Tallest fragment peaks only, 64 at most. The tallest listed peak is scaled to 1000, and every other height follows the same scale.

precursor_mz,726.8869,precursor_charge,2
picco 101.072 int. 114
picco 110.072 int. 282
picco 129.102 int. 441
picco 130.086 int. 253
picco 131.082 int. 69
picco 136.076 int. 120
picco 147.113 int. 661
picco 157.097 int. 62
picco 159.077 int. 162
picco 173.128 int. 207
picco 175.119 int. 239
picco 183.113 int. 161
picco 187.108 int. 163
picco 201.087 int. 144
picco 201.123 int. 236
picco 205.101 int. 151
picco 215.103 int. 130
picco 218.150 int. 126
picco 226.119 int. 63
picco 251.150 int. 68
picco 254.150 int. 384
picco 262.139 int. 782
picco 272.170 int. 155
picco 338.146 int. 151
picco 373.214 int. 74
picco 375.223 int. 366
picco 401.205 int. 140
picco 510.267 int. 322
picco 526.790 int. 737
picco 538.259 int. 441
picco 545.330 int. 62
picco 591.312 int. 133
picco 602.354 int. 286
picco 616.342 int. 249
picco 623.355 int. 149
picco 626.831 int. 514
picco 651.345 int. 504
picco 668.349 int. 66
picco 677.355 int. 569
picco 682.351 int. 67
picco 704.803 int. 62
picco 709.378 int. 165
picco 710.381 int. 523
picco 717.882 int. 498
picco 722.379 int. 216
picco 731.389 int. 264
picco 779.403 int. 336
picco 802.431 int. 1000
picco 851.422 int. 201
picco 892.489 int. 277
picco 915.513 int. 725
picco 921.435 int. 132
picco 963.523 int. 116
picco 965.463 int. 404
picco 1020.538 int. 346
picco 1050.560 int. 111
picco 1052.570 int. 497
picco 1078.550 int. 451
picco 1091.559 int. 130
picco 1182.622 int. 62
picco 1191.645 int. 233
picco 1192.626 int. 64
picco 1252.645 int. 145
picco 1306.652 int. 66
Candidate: VTAEHLAEGGILDK
Assignment confidence: secure
PTMs: none
Mass error: -1.9 ppm
Matched intensity: 76%
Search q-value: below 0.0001
Taxon: Paracoccus denitrificans
Measured neutral mass: 1451.759 Da
Ion assignments: 110.072 [imm(H)]; 129.102 [y_1-H2O]; 130.086 [y_1-NH3]; 147.113 [y_1]; 173.128 [a_2]; 183.113 [b_2-H2O]; 201.087 [int(AE)]; 201.123 [b_2]; 251.150 [int(HL)]; 254.150 [b_3-H2O]; 262.139 [y_2]; 338.146 [int(AEH)]; 375.223 [y_3]; 401.205 [b_4]; 510.267 [a_5]; 526.790 [y_10++]; 538.259 [b_5]; 545.330 [y_5]; 591.312 [y_11++]; 602.354 [y_6]; 623.355 [a_6]; 626.831 [y_12++]; 651.345 [b_6]; 668.349 [y_13-H2O++]; 677.355 [y_13++]; 717.882 [prec-H2O++]; 722.379 [b_7]; 731.389 [y_7]; 802.431 [y_8]; 851.422 [b_8]; 915.513 [y_9]; 965.463 [b_10]; 1050.560 [a_11]; 1052.570 [y_10]; 1078.550 [b_11]; 1191.645 [b_12]; 1252.645 [y_12]; 1306.652 [b_13]

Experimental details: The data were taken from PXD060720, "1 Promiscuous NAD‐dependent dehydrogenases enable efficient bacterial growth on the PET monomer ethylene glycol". Taxon: Paracoccus denitrificans SD1. Experimental condition: material: cells. Cleaved with trypsin. Instrument and fragmentation method: Orbitrap Exploris 480, HCD.